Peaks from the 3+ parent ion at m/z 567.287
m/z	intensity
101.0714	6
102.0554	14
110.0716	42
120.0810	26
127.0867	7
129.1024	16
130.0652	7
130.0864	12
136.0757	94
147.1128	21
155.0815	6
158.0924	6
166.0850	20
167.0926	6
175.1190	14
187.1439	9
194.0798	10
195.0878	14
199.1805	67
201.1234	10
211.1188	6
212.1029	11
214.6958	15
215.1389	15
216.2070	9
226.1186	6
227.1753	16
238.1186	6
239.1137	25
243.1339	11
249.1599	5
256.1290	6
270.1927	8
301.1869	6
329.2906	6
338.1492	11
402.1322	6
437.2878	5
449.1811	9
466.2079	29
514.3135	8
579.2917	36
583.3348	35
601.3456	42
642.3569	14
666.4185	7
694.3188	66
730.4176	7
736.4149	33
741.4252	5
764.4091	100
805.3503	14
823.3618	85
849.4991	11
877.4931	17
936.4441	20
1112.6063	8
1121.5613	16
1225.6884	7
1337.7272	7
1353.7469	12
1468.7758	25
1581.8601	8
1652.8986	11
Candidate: RIPFSYLEDIQM[+31.9898]R
Confidence: 0.90
PTMs: dioxidation on M12
Formula: C75H118N20O23S
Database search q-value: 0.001
What each peak is:
- Q immonium, 101.07
- E immonium, 102.06
- F immonium, 120.08
- b2-NH3(2+), 127.09
- Y immonium, 136.08
- y1-NH3, 158.09
- y1, 175.12
- int LE-CO, 215.14
- int LE, 243.13
- b2, 270.19
- y2, 338.15
- y3-NH3, 449.18
- y3, 466.21
- b4, 514.31
- y4, 579.29
- b5-H2O, 583.33
- b5, 601.35
- y5, 694.32
- a6, 736.41
- b6, 764.41
- y6-H2O, 805.35
- y6, 823.36
- a7, 849.50
- b7, 877.49
- y7, 936.44
- b9, 1121.56

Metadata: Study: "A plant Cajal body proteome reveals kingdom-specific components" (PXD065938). Organism(s): Nicotiana benthamiana. Experimental condition: material: leaf; extract: streptavidin-enriched biotinylated proteins; treatment: biotin labelling; method: Q Exactive HF, top7; pooled peak list. Protein digestion was performed with trypsin. Peaks come from MaxQuant's processed lists, in which most multiply charged fragments are given as 1+.